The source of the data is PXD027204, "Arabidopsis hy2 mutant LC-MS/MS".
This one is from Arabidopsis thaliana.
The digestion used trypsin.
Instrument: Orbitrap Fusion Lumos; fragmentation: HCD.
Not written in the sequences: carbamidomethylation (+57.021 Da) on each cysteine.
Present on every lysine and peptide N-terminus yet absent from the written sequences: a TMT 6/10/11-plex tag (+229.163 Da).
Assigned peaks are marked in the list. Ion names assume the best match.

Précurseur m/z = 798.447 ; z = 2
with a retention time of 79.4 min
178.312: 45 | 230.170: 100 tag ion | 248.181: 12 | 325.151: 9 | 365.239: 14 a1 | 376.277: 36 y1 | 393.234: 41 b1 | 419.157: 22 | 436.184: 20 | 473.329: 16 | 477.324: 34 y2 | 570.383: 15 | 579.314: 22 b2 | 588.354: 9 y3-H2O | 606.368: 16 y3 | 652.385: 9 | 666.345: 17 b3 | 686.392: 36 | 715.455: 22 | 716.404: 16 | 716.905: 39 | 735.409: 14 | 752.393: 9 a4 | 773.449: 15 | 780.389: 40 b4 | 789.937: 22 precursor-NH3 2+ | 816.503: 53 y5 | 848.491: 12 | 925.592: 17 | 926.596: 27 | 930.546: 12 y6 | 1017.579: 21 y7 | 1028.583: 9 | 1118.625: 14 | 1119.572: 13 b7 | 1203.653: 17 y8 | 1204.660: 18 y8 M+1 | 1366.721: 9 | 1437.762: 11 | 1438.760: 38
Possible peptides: {"YWSNPLETK": "99%"}
Modifications: only the fixed ones
Monoisotopic mass: 1594.8761 Da
Share of listed intensity explained: 54%
Precursor neutral mass: 1594.879 Da